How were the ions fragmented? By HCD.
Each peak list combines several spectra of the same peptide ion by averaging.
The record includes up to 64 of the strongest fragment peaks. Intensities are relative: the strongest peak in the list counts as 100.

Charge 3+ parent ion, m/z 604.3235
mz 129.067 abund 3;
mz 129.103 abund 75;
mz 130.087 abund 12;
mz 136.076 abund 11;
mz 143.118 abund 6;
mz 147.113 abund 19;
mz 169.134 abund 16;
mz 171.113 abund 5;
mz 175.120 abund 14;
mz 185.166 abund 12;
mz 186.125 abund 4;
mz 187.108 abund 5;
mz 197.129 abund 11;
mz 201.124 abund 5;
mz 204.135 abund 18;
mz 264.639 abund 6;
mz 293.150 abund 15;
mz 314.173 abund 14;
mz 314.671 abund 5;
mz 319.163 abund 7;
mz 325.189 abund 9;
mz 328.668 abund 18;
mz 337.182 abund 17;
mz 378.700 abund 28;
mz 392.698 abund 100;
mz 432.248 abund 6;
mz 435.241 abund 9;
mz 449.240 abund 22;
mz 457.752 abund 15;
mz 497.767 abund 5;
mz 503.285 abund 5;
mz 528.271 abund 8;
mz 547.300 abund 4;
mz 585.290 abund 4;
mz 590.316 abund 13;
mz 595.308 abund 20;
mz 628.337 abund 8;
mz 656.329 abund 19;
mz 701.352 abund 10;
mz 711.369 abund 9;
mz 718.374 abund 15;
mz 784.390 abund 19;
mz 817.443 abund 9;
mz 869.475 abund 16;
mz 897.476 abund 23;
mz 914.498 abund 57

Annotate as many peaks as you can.
147.113: y1 +K; 204.135: y2 +G; 319.163: y3 +D; 432.248: y4 +L; 503.285: y5 +A; 590.316: y6 +S; 718.374: y7 +Q; 817.443: y8 +V; 914.498: y9 +P; 457.752: y9^2; 528.271: b4; 264.639: b4^2; 585.290: b5 +G; 293.150: b5^2; 656.329: b6 +A; 328.668: b6^2; 784.390: b7 +Q; 392.698: b7^2; 897.476: b8 +L; 449.240: b8^2; 497.767: b9^2 +P; 547.300: b10^2 +V; 129.103: y1-H2O; 130.087: y1-NH3; 186.125: y2-H2O; 187.108: y2-NH3; 701.352: y7-NH3; 628.337: a6; 869.475: a8; 129.067: int. GA; 169.134: int. PV-CO; 197.129: int. PV; 325.189: int. PVQ

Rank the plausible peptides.
RFSHGAQLPVQSALDGK
Probability: 0.99

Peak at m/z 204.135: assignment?
m/z 204.135 is assigned as y2, that is, the last 2 residues (GK), charge 1+.